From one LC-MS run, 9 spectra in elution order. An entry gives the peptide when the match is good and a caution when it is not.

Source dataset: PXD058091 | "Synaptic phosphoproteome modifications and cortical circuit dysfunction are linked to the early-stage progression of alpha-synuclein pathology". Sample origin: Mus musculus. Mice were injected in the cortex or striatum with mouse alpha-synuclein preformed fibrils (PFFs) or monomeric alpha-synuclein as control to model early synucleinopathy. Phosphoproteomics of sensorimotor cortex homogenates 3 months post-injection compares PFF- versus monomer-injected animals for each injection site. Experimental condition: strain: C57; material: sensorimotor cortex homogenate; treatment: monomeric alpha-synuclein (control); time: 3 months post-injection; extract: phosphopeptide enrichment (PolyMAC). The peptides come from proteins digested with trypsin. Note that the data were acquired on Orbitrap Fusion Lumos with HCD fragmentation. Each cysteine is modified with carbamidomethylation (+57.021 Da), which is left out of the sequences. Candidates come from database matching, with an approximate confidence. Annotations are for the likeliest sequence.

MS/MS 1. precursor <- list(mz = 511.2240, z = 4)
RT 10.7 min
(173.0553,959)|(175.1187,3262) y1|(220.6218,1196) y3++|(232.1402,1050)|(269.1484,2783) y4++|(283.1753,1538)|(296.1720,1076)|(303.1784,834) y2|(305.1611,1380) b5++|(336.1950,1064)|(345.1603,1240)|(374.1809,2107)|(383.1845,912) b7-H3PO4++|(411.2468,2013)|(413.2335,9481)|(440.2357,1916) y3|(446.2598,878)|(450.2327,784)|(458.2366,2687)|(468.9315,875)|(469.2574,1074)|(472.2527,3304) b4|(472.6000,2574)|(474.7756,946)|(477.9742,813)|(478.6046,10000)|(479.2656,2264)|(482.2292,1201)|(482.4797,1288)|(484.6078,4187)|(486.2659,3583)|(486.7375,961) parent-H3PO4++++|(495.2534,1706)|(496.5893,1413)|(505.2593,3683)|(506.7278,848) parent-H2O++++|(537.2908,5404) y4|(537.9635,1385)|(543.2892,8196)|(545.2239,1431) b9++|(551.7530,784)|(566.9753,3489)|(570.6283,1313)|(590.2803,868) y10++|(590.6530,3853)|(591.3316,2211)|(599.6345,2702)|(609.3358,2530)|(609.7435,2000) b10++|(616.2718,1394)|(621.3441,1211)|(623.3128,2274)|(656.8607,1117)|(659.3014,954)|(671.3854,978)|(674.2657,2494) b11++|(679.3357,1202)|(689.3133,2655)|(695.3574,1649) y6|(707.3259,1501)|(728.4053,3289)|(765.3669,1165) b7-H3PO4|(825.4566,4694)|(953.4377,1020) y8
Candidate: RVSEHSS[+79.9663]PEEEASPHQR
Certainty: 0.55
Alternative assignments: RVSEHS[+79.9663]SPEEEASPHQR (0.45)
The site of the modification is ambiguous.

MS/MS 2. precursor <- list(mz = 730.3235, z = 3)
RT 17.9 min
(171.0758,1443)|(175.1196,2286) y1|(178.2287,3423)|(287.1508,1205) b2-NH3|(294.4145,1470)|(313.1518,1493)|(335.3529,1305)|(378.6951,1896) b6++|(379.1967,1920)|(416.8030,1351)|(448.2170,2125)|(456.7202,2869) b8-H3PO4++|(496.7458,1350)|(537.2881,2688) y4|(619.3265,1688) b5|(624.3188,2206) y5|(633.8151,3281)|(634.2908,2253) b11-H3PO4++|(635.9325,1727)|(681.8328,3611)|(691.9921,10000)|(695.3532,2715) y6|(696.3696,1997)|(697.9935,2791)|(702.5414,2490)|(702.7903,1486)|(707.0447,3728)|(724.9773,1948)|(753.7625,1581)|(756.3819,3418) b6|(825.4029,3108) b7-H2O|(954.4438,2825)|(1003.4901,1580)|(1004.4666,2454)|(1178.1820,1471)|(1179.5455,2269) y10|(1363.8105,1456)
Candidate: FRVSEHSS[+79.9663]PEEEASPHQR
Certainty: 0.80
Alternative assignments: FRVSEHS[+79.9663]SPEEEASPHQR (0.10)
The site of the modification is ambiguous.

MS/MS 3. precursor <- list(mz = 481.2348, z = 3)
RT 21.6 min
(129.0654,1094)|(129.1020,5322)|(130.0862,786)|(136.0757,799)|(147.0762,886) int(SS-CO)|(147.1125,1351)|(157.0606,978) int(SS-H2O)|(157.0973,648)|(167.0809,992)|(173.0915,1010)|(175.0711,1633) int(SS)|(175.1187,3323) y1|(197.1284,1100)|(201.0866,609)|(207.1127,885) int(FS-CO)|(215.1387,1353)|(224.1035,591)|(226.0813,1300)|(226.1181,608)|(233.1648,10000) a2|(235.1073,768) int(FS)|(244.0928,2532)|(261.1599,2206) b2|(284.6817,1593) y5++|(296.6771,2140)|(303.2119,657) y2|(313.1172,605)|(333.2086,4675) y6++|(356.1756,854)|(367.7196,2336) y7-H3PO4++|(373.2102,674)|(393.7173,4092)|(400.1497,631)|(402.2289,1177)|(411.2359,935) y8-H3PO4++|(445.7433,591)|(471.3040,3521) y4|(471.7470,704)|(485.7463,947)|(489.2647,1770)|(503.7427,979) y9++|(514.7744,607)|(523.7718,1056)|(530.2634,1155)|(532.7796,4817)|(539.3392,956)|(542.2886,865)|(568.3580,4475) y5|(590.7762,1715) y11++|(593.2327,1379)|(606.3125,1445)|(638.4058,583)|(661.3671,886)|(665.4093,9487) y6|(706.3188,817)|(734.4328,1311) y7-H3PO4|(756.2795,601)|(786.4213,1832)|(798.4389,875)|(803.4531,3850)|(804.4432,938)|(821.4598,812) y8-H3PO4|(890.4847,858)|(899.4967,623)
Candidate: LFSSSSS[+79.9663]PPPAKR as its M+1 isotope
Certainty: 0.98
Alternative assignments: n/a
Modifications: phosphorylation on S7
Elemental formula: C60H98N17O22P
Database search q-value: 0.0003
Residues whose order the peaks leave open: L1-F2, S5-S7, P10-A11

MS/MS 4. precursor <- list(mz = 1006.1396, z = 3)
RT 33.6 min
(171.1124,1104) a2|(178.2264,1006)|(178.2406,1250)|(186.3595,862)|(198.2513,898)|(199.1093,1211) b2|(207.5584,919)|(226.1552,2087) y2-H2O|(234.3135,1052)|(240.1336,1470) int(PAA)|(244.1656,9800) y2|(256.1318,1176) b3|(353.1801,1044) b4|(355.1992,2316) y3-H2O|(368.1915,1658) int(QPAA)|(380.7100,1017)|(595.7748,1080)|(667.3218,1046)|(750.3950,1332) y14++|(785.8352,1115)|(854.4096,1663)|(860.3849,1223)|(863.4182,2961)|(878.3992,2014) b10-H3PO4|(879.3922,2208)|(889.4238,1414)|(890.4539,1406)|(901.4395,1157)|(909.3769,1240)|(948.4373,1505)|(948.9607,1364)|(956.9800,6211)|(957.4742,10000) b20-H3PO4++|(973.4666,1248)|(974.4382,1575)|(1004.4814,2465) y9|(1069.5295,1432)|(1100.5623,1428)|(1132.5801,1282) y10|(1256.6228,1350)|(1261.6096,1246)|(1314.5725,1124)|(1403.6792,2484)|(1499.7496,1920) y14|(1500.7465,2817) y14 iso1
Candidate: TPGPPSSQGS[+79.9663]PVDTQPAAQKDSSQTLEPK as its M+1 isotope
Certainty: 0.55
Alternative assignments: TPGPPSSQGSPVDT[+79.9663]QPAAQKDSSQTLEPK as its M+1 isotope (0.10); TPGPPSS[+79.9663]QGSPVDTQPAAQKDSSQTLEPK as its M+1 isotope (0.10); TPGPPS[+79.9663]SQGSPVDTQPAAQKDSSQTLEPK as its M+1 isotope (0.10)
The site of the modification is ambiguous.

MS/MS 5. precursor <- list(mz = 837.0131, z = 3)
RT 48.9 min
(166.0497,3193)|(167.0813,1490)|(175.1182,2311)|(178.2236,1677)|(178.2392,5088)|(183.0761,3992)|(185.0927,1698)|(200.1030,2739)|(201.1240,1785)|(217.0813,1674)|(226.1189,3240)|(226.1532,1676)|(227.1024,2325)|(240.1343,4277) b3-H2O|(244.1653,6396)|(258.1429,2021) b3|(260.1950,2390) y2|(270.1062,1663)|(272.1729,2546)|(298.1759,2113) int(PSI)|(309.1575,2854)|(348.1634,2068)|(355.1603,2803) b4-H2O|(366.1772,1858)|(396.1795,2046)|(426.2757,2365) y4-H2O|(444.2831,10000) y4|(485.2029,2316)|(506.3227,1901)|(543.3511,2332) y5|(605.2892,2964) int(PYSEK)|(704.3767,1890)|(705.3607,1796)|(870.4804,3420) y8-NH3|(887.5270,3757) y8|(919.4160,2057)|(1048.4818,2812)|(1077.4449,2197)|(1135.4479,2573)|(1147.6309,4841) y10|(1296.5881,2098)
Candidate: GSLDSDNDDS[+79.9663]DCPYSEKVPSIK as its M+1 isotope
Certainty: 0.50
Alternative assignments: GS[+79.9663]LDSDNDDSDCPYSEKVPSIK as its M+1 isotope (0.25); GSLDS[+79.9663]DNDDSDCPYSEKVPSIK as its M+1 isotope (0.10)
The site of the modification is ambiguous.

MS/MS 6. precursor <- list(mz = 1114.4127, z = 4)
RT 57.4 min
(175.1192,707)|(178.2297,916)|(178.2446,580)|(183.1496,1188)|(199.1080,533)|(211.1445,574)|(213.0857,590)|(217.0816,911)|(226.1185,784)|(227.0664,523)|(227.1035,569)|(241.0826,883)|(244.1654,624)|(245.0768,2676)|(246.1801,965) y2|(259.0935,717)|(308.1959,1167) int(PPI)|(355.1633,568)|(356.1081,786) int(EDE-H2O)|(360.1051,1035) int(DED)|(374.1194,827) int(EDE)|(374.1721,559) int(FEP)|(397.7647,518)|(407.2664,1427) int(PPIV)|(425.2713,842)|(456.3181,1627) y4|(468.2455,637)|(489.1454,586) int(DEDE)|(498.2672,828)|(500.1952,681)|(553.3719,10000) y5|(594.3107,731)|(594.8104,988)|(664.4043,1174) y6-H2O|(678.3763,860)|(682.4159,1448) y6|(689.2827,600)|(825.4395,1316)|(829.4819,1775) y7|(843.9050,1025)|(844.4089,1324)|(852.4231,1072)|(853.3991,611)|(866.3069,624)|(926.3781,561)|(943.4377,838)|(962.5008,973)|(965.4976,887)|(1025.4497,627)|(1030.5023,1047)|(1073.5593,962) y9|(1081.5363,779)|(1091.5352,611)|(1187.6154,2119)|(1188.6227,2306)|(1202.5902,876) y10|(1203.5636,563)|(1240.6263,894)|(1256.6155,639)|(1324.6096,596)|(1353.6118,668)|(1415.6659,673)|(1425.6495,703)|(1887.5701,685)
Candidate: NAKKEDSDEDEDEEDEDDS[+79.9663]DEDEDDEEEDEFEPPIVK as its M+1 isotope
Certainty: 0.30
Alternative assignments: NAKKEDS[+79.9663]DEDEDEEDEDDSDEDEDDEEEDEFEPPIVK as its M+1 isotope (0.25)
The site of the modification is ambiguous.

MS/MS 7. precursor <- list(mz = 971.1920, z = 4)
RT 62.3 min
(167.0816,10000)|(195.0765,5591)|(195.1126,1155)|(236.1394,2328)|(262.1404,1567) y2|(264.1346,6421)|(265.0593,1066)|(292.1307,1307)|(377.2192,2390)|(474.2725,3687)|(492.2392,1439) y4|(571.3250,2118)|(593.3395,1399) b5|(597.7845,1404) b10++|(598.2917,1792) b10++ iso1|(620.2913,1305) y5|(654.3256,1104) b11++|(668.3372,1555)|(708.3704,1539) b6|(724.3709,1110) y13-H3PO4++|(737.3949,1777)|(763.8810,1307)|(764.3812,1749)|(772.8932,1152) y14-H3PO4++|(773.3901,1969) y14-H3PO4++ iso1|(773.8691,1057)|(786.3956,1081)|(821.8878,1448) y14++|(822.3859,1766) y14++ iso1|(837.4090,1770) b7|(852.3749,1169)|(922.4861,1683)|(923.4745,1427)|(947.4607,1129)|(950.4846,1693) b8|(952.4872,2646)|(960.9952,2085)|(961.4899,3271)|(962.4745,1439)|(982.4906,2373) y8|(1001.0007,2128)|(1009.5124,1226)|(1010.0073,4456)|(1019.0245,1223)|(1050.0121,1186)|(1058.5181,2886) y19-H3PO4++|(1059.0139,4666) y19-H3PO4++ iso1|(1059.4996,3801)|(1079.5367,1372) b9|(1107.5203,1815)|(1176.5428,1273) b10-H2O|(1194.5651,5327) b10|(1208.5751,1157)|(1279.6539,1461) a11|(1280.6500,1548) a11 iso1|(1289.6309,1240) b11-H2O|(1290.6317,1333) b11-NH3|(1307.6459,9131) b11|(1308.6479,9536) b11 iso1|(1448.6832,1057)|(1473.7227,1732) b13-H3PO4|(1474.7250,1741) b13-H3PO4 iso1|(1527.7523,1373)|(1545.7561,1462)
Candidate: VKEVHDELEDLPS[+79.9663]PPPPLS[+79.9663]PPPTTS[+79.9663]PHKQTEDK
Certainty: 0.70
Alternative assignments: VKEVHDELEDLPS[+79.9663]PPPPLS[+79.9663]PPPTT[+79.9663]SPHKQTEDK (0.10); VKEVHDELEDLPS[+79.9663]PPPPLS[+79.9663]PPPT[+79.9663]TSPHKQTEDK (0.10)
The site of the modification is ambiguous.

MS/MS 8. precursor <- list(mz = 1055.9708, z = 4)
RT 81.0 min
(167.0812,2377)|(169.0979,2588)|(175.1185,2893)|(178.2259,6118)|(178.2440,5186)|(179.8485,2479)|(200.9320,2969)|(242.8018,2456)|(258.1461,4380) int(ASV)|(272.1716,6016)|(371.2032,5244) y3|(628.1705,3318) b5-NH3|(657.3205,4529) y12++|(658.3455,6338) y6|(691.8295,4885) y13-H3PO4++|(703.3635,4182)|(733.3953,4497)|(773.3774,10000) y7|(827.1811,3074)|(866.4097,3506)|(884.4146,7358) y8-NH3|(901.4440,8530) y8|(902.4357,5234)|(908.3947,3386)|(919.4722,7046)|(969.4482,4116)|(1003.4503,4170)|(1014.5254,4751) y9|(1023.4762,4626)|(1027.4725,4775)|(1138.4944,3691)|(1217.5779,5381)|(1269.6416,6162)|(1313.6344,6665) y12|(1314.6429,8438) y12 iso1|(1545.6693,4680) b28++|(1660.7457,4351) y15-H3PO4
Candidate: QS[+79.9663]PDHPTLGASVLHITENGPTEVDYS[+79.9663]PSDIQDSSLSHK as its M+2 isotope
Certainty: 0.35
Alternative assignments: QSPDHPTLGAS[+79.9663]VLHITENGPTEVDYS[+79.9663]PSDIQDSSLSHK as its M+2 isotope (0.10)
The site of the modification is ambiguous.

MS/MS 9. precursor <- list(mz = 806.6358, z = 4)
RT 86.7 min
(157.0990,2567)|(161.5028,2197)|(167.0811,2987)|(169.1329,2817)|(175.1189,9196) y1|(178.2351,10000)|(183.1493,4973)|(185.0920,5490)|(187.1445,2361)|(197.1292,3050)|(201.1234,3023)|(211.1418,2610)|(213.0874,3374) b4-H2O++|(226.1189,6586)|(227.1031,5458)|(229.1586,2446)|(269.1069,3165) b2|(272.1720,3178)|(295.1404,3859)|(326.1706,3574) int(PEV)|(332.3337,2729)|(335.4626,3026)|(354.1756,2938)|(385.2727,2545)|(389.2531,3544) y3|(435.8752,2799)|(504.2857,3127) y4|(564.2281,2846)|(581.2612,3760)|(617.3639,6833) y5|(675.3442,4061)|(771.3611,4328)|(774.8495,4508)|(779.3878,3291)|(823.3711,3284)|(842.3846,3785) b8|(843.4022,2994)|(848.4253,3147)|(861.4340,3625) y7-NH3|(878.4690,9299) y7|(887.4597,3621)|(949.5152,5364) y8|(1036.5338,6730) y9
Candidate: MHSSVTQATQTS[+79.9663]PEVPLPSQSANFLDITR as its M+1 isotope
Certainty: 0.60
Alternative assignments: MHSSVTQATQT[+79.9663]SPEVPLPSQSANFLDITR as its M+1 isotope (0.10); MHSSVTQATQTSPEVPLPS[+79.9663]QSANFLDITR as its M+1 isotope (0.05); MHSSVTQAT[+79.9663]QTSPEVPLPSQSANFLDITR as its M+1 isotope (0.05)
The site of the modification is ambiguous.